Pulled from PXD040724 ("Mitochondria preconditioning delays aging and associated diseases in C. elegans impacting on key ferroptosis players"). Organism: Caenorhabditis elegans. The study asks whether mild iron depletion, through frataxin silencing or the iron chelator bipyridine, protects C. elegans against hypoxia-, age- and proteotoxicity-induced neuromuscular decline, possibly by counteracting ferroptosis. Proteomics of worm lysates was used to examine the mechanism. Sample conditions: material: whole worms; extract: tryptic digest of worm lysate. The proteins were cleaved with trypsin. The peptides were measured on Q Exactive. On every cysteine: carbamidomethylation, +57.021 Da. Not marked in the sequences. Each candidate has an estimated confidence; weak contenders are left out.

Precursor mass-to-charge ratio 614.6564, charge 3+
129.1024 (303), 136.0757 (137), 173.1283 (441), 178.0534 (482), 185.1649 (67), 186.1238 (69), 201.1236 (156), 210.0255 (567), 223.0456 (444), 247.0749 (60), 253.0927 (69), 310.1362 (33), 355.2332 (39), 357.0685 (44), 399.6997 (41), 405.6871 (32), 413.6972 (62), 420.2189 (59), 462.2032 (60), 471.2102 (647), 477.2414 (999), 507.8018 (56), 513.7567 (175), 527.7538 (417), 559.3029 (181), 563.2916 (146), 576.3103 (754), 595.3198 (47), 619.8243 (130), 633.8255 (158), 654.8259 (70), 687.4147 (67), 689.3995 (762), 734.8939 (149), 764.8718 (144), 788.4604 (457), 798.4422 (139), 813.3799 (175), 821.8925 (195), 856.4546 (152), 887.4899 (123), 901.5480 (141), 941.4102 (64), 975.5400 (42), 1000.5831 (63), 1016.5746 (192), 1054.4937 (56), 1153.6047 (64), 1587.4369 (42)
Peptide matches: {"MDKSQVHDIVLVGGSTR": 0.99}
Mods: none
Molecular formula: C77H132N24O26S
Calculated mass: 1840.9465 Da
Mass error: +0.5 ppm
Share of listed intensity explained: 51%
From protein: Heat shock protein hsp-1 (hsp-1, P09446)
Neutral mass: 1840.947 Da
Residues whose order the peaks leave open: M1-D2, K3-S4, Q5-H7, G14-R17
Assignments: 247.0749 -> b2, 253.0927 -> internal HD, 413.6972 -> b7²⁺, 420.2189 -> y4, 462.2032 -> b4, 471.2102 -> b8²⁺, 477.2414 -> y5, 527.7538 -> b9²⁺, 576.3103 -> y6, 633.8255 -> b11²⁺, 689.3995 -> y7, 788.4604 -> y8, 798.4422 -> y15²⁺, 901.5480 -> y9, 941.4102 -> b8, 1016.5746 -> y10, 1054.4937 -> b9